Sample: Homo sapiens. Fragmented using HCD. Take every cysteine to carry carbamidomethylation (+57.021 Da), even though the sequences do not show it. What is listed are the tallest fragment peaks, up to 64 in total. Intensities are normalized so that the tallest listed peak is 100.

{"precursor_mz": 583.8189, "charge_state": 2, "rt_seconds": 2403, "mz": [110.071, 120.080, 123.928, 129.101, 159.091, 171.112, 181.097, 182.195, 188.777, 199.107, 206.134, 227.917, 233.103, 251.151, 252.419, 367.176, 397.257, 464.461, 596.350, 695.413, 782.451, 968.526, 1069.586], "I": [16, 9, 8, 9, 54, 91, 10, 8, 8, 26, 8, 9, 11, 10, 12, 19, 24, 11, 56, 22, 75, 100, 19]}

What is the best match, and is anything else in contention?
PTWSVAQHLK, probability 99%

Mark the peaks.
110.071 (Imm-H) | 129.101 (y1-H2O) | 159.091 (Imm-W) | 171.112 (a2) | 181.097 (b2-H2O) | 199.107 (b2) | 251.151 (int. HL) | 367.176 (b3-H2O) | 397.257 (y3) | 596.350 (y5) | 695.413 (y6) | 782.451 (y7) | 968.526 (y8) | 1069.586 (y9)

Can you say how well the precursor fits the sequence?
Calculation gives m/z 583.8195, hence an error of -1.0 ppm.

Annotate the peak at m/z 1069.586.
At m/z 1069.586 the ion is y9, which denotes the last 9 residues (TWSVAQHLK), charge 1+.